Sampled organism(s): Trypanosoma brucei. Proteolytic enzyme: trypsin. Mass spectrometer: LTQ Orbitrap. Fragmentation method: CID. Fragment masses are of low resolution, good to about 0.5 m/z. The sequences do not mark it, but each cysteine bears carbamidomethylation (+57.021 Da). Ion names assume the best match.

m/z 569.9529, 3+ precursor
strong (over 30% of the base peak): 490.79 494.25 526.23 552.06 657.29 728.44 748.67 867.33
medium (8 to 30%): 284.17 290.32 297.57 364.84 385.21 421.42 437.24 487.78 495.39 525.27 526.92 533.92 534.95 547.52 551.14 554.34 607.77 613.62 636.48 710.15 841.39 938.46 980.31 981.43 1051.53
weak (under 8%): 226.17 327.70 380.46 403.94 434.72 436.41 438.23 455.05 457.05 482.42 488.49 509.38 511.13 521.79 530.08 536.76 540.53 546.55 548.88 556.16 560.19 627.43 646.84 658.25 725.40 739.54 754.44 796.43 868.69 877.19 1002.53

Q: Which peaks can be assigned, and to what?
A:
290.32	y2
437.24	y3
494.25	y4
657.29	y5
728.44	y6
364.84	y6++
841.39	y7
421.42	y7++
748.67	y14++
725.40	b7
796.43	b8
867.33	b9
490.79	b10++
1051.53	b11
526.23	b11++
607.77	b12++
710.15	b14++
525.27	a5
636.48	b13++ or b6-H2O
495.39	y4 M+1
658.25	y5 M+1

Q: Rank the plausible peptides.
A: {"IVNEPTAAAIAYGM[+15.9949]DR": "firm"}